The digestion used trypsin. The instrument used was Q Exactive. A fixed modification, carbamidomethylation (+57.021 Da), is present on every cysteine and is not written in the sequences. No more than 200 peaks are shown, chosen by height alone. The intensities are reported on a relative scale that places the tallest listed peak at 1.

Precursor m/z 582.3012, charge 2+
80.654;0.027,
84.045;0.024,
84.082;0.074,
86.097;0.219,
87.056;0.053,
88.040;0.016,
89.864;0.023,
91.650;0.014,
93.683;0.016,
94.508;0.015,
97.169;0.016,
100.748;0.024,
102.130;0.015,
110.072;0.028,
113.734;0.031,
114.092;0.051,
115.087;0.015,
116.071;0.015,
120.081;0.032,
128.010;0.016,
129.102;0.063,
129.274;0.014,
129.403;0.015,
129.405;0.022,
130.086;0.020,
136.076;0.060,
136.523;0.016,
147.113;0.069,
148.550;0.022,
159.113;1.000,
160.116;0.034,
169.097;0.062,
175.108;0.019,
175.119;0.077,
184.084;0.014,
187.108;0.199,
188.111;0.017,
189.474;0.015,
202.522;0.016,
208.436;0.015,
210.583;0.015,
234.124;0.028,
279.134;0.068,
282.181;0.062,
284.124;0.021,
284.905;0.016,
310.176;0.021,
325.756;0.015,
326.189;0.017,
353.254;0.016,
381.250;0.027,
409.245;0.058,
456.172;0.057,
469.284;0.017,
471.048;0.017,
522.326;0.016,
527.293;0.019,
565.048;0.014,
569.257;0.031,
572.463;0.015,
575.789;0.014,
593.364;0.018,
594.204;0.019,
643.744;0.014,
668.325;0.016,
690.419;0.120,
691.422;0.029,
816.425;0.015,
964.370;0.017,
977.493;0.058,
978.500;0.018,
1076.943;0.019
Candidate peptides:
#1 SVDGDPAIVYK [0.99]
Formula: C52H82N12O18
Matched intensity: 69%
Bonds covered: 7 of 10
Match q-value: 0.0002
Labelled peaks:
84.082 imm. K-NH3
86.097 imm. L/I
88.040 imm. D
129.102 y1-H2O
130.086 y1-NH3
136.076 imm. Y
147.113 y1
159.113 a2
160.116 a2 iso1
169.097 b2-H2O
187.108 b2
188.111 b2 iso1
282.181 internal PAI
284.124 b3-H2O
310.176 y2
381.250 internal PAIV
409.245 y3
456.172 b5-H2O
522.326 y4
593.364 y5
690.419 y6
691.422 y6 iso1
977.493 y9
978.500 y9 iso1